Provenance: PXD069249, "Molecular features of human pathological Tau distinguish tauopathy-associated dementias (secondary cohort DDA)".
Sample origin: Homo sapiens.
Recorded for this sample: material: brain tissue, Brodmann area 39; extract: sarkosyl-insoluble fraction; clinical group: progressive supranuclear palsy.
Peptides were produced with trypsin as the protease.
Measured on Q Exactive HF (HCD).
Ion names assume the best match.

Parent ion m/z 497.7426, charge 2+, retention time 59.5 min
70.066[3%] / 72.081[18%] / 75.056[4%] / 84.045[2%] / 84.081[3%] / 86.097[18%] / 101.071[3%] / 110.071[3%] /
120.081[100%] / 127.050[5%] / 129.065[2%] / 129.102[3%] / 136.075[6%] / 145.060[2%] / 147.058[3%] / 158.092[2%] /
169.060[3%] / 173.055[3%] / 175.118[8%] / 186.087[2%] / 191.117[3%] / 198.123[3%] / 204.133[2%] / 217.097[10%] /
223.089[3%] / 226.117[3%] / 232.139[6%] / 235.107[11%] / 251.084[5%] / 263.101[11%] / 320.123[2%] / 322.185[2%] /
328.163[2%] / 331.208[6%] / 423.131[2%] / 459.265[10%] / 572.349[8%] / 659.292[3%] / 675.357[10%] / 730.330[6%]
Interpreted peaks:
- 175.12: y1
- 232.14: y2
- 331.21: y3
- 459.27: y4
- 572.35: y5
- 675.36: y6
- 173.06: b2
- 320.12: b3
- 423.13: b4
- 158.09: y1-NH3
- 145.06: a2
- 223.09: int(FC-CO)
- 235.11: int(DF-CO)
- 251.08: int(FC)
- 263.10: int(DF)
- 72.08: immonium V
- 84.05: immonium Q-NH3
- 86.10: immonium L/I
- 101.07: immonium Q
- 120.08: immonium F
Proposed peptides: {"GDFCIQVGR": "confident, 99%"}
Theoretical neutral mass: 993.4702 Da
Share of listed intensity explained: 76%
Bonds covered: 7 of 8
Order not fixed by the main ion series: G1-D2